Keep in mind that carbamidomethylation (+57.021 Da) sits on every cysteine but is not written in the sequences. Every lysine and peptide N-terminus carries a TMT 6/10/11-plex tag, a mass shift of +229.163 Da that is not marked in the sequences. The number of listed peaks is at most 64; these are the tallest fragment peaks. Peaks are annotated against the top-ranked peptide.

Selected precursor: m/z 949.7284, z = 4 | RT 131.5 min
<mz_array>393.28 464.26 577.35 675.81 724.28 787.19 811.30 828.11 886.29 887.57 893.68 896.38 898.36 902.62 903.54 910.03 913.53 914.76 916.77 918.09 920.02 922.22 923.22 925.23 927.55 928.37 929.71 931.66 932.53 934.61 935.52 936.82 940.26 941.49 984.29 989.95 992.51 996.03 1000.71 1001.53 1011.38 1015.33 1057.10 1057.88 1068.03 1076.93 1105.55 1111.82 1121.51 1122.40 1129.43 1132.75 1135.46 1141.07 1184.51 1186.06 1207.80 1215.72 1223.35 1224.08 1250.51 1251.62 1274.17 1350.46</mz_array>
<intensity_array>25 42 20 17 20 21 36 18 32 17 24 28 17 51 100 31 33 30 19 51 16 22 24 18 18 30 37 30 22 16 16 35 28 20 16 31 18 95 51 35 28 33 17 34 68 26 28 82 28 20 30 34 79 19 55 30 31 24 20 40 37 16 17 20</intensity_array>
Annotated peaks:
y3 +FAR: 393.28
y4 +A: 464.26
y5 +I: 577.35
y6 +F: 724.28
y7 +S: 811.30
y8 +E: 940.26
y15^2: 898.36
y19^2: 1224.08
y20^2 +T: 1274.17
b5: 787.19
b6 +V: 886.29
b7 +E: 1015.33
b10 +SM[+15.9949]T: 1350.46
b14^2: 1000.71
b15^2 +L: 1057.88
b16^2 +Q: 1121.51
b17^2 +E: 1186.06
b18^2 +E: 1250.51
First choice: GDEQQVESM[+15.9949]TPKPVLQEENNQESFIAFAR
Posterior probability: 0.99
Modified residues: oxidation on M9 | Chemical formula: C158[13C]8H261N41[15N]2O56S | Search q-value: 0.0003 | Protein: Elongation factor-like GTPase 1 (EFL1, Q7Z2Z2) | Position in protein: 482-510 | Protein's organism: Homo sapiens | Observed mass: 3794.884 Da | Order not shown by the fragments: G1-Q5, S8-M9, P11-V14, N19-Q21, F27-R29

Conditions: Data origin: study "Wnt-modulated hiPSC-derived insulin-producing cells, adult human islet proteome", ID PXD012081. The sample was prepared from Homo sapiens. Experimental condition: run type: fraction series; material: hiPSC-derived pancreatic endocrine cells and adult pancreatic islets (mixed in TMT pool); extract: basic pH reversed-phase peptide fraction. Digestion: trypsin. For these measurements the instrument was Orbitrap Fusion and fragmentation was done by CID. Fragments were measured at unit resolution, so match them within 0.5 m/z.